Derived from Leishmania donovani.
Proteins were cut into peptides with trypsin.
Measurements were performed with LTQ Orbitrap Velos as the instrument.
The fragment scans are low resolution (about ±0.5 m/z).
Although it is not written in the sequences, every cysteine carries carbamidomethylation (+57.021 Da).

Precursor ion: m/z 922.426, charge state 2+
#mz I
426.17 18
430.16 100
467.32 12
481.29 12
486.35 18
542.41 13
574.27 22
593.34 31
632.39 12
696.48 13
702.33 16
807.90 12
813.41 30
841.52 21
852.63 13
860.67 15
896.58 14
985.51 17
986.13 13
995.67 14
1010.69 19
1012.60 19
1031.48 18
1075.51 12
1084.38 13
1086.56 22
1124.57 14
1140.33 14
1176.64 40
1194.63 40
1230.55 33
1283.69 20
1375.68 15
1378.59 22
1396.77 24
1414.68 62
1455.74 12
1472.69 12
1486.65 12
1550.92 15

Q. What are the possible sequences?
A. {"IEEEIGSTATYGYPGWA": 0.99}

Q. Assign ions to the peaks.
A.
y4	430.16
y5	593.34
y6-H2O	632.39
y7	813.41
b8-H2O	841.52
y9	985.51
b10	1031.48
y10	1086.56
b11-H2O	1176.64
b11	1194.63
y12	1230.55
b13-H2O	1396.77
b13	1414.68
y14	1472.69